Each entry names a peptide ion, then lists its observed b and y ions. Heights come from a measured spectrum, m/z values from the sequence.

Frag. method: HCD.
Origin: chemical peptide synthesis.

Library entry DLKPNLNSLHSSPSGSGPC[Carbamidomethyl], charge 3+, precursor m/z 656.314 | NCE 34
- 179.048 : 32 y1
- 229.118 : 2 b2
- 276.101 : 100 y2
- 333.123 : 25 y3
- 357.213 : 2 b3
- 420.155 : 2 y4
- 566.809 : 3 b10(2+)
- 568.309 : 1 b5
- 610.325 : 3 b11(2+)
- 653.841 : 6 b12(2+)
- 661.261 : 1 y7
- 681.393 : 1 b6
- 745.884 : 1 b14(2+)
- 774.394 : 2 b15(2+)
- 846.421 : 5 b17(2+)
- 995.552 : 2 b9
- 1132.611 : 2 b10
- 1306.675 : 2 b12

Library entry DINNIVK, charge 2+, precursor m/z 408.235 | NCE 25
- 147.113 : 12 y1
- 229.118 : 14 b2
- 246.181 : 9 y2
- 343.161 : 1 b3
- 350.721 : 3 y6(2+)
- 359.265 : 3 y3
- 457.204 : 3 b4
- 473.308 : 7 y4
- 587.351 : 100 y5

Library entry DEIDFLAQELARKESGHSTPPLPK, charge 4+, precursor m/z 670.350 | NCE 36
- 147.113 : 9 y1
- 244.166 : 84 y2
- 245.077 : 100 b2
- 357.250 : 2 y3
- 358.161 : 7 b3
- 438.751 : 3 y8(2+)
- 454.302 : 2 y4
- 473.188 : 7 b4
- 510.777 : 2 y10(2+)
- 551.355 : 22 y5
- 625.674 : 5 y17(3+)
- 649.353 : 20 y18(3+)
- 652.403 : 3 y6
- 687.048 : 18 y19(3+)
- 717.397 : 2 y13(2+)
- 736.071 : 15 y20(3+)
- 739.435 : 6 y7
- 752.915 : 4 y14(2+)
- 774.413 : 24 y21(3+)
- 809.457 : 5 y15(2+)
- 812.108 : 10 y22(3+)
- 873.979 : 7 y16(2+)
- 876.494 : 1 y8
- 938.008 : 8 y17(2+)
- 973.526 : 19 y18(2+)
- 1020.547 : 2 y10
- 1030.068 : 5 y19(2+)
- 1103.603 : 1 y20(2+)

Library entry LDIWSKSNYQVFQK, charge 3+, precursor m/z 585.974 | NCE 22
- 147.113 : 3 y1
- 229.118 : 26 b2
- 275.171 : 1 y2
- 342.202 : 8 b3
- 406.719 : 2 y6(2+)
- 422.240 : 5 y3
- 463.740 : 1 y7(2+)
- 472.745 : 1 b8(2+)
- 521.308 : 7 y4
- 528.282 : 4 b4
- 554.277 : 2 b9(2+)
- 571.304 : 7 y9(2+)
- 614.820 : 39 y10(2+)
- 615.314 : 21 b5
- 618.306 : 3 b10(2+)
- 649.367 : 6 y5
- 667.841 : 1 b11(2+)
- 707.859 : 100 y11(2+)
- 764.401 : 69 y12(2+)
- 812.430 : 2 y6
- 821.915 : 41 y13(2+)
- 926.473 : 2 y7
- 944.484 : 2 b8
- 1013.505 : 3 y8

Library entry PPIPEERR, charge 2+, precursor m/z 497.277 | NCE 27
- 175.119 : 57 y1
- 195.113 : 7 b2
- 308.197 : 34 b3
- 331.220 : 29 y2
- 343.683 : 14 y5(2+)
- 400.225 : 14 y6(2+)
- 448.751 : 100 y7(2+)
- 460.263 : 14 y3
- 534.292 : 12 b5
- 663.335 : 28 b6
- 686.358 : 65 y5
- 799.442 : 9 y6
- 819.436 : 42 b7
- 896.495 : 13 y7

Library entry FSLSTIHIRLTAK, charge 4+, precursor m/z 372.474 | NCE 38
- 147.113 : 100 y1
- 218.150 : 31 y2
- 235.108 : 8 b2
- 319.198 : 13 y3
- 419.767 : 76 y7(2+)
- 432.282 : 10 y4
- 476.309 : 7 y8(2+)
- 570.348 : 22 y10(2+)
- 588.383 : 33 y5
- 701.467 : 72 y6
- 838.526 : 100 y7
- 951.610 : 20 y8

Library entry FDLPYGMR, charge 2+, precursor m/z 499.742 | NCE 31
- 175.119 : 5 y1
- 263.103 : 36 b2
- 312.152 : 23 y5(2+)
- 363.181 : 7 y3
- 368.694 : 3 y6(2+)
- 376.187 : 2 b3
- 526.244 : 17 y4
- 623.297 : 100 y5
- 736.381 : 19 y6
- 851.408 : 11 y7

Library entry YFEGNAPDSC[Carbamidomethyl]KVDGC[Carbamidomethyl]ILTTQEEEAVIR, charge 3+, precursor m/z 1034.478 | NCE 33
- 175.119 : 53 y1
- 288.203 : 17 y2
- 311.139 : 44 b2
- 387.271 : 16 y3
- 458.309 : 36 y4
- 497.203 : 5 b4
- 587.351 : 20 y5
- 682.283 : 18 b6
- 716.394 : 33 y6
- 845.436 : 41 y7
- 973.495 : 39 y8
- 1074.543 : 65 y9
- 1175.590 : 100 y10
- 1210.575 : 6 y21(2+)
- 1288.674 : 63 y11
- 1401.758 : 16 y12
- 1618.811 : 15 y14
- 1733.837 : 16 y15
- 1832.906 : 9 y16